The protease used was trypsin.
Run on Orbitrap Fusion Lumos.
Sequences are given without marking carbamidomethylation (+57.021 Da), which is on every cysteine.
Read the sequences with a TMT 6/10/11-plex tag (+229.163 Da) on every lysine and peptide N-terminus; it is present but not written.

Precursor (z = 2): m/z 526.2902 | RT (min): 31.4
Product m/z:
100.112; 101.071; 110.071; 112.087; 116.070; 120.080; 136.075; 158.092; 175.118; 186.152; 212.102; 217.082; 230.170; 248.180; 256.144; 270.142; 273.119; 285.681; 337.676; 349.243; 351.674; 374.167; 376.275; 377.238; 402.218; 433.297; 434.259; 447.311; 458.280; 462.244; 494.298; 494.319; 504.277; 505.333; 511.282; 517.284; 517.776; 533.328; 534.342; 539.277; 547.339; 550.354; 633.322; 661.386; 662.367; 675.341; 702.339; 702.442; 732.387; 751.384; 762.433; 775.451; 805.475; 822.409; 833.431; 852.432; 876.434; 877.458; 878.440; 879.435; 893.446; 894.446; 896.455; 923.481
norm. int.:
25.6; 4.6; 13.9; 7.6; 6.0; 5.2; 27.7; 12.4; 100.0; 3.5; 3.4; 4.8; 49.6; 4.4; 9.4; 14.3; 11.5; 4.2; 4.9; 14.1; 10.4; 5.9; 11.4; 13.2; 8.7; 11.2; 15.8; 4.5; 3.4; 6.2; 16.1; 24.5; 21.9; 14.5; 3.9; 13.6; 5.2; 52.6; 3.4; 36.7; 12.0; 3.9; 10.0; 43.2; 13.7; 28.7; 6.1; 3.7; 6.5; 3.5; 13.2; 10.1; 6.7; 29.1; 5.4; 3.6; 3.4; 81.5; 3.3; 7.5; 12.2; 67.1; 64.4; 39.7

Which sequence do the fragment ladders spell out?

For precursor m/z 526.2902 and charge 2+: neutral mass 1050.566 Da.

b-ion ladder, read starting at the N-terminus, from a single proton (1.007):
b1 377.238: +376.231 = F with the terminal +229.16
b2 434.259: +57.021 = G
b3 533.328: +99.069 = V
b4 661.386: +128.058 = Q
b5 762.433: +101.047 = T
b6 877.458: +115.025 = D
Gap between the last b ion and the whole peptide (MH+, less water): 156.10 = R

The spectrum matches FGVQTDR, whose calculated mass is 1050.566 Da.

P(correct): 98%
Identified fragments:
101.071 → Imm-Q
112.087 → Imm-R-NH3
120.080 → Imm-F
158.092 → y1-NH3
175.118 → y1
230.170 → tag ion
273.119 → y2-NH3
349.243 → a1
374.167 → y3-NH3
377.238 → b1
434.259 → b2
505.333 → a3
517.284 → precursor-H2O++
517.776 → precursor-NH3++
533.328 → b3
661.386 → b4
675.341 → y6
762.433 → b5
877.458 → b6